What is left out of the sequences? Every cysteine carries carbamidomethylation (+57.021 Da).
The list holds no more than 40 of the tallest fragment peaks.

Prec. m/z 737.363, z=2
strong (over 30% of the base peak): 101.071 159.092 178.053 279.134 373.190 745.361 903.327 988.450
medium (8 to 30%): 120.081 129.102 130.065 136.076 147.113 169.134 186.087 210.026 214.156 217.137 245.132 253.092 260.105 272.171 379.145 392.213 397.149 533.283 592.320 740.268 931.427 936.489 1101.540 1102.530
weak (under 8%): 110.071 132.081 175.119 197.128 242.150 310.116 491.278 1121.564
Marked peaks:
ion	m/z
immonium Q	101.071
immonium F	120.081
y1	175.119
a2	217.137
b2	245.132
y2	272.171
b3	373.190
y4	533.283
y6	745.361
y8	931.427
y9	988.450
y10	1101.540
Suggested sequence: IMQLGGEPDFNPR
Reliability: 99%
Other contenders: none close
Modified residues: none
Elemental formula: C64H100N18O20S
Calculated mass: 1472.7082 Da
Intensity explained: 40%
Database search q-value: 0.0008
Residues the ladder does not order: I1-M2, G6-E7, P8-D9, F10-N11

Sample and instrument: The digestion used trypsin. Instrument used: Orbitrap Fusion. Peaks come from MaxQuant's processed lists, in which most multiply charged fragments are given as 1+.